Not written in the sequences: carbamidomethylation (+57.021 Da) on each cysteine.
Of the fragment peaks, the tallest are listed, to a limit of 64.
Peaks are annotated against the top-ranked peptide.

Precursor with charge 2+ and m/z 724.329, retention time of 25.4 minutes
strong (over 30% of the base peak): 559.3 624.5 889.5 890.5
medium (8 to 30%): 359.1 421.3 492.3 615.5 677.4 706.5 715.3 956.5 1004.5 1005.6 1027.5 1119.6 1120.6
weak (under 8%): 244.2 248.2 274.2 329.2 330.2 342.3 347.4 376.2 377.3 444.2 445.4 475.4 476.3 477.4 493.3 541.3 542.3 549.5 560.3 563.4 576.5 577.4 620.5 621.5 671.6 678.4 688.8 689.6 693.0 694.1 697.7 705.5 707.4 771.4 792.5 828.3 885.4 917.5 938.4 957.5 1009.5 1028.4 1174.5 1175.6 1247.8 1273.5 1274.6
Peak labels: y2+ = 274.2; b3+ = 329.2; y3+ = 421.3; b4+ = 444.2; y4+ = 492.3; y4+ 13C = 493.3; b5-H2O+ = 541.3; b5+ = 559.3; y5+ = 563.4; y12-H2O++ = 615.5; y6+ = 620.5; y6+ 13C = 621.5; y12++ = 624.5; y7+ = 677.4; y7+ 13C = 678.4; precursor-H2O++ = 715.3; b7+ = 771.4; y8+ = 792.5; b8+ = 828.3; b9+ = 885.4; y9+ = 889.5; y9+ 13C = 890.5; b10-H2O+ = 938.4; b10+ = 956.5; b10+ 13C = 957.5; y10+ = 1004.5; y10+ 13C = 1005.6; b11-H2O+ = 1009.5; b11+ = 1027.5; b11+ 13C = 1028.4; y11+ = 1119.6; y11+ 13C = 1120.6; b12+ = 1174.5; b12+ 13C = 1175.6; y12+ = 1247.8; b13+ = 1273.5; b13+ 13C = 1274.6
Best match: AEQDDPDGGAAFVR [almost certain, 99%]
Formula: C60H90N18O24; Monoisotopic mass: 1446.6375 Da; From protein: Probable peptidoglycan biosynthesis protein MviN (mviN, P9WJK3); Location: 90-103; Observed mass: 1446.643 Da

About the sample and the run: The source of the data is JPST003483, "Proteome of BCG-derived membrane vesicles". Biological source: Mycobacterium tuberculosis variant bovis BCG. Experimental condition: strain: BCG; material: membrane vesicles; extract: SDS-PAGE in-gel tryptic digest. Proteolytic enzyme: trypsin. Which instrument? LTQ Orbitrap Velos Pro. The fragment scans are low resolution (about ±0.5 m/z).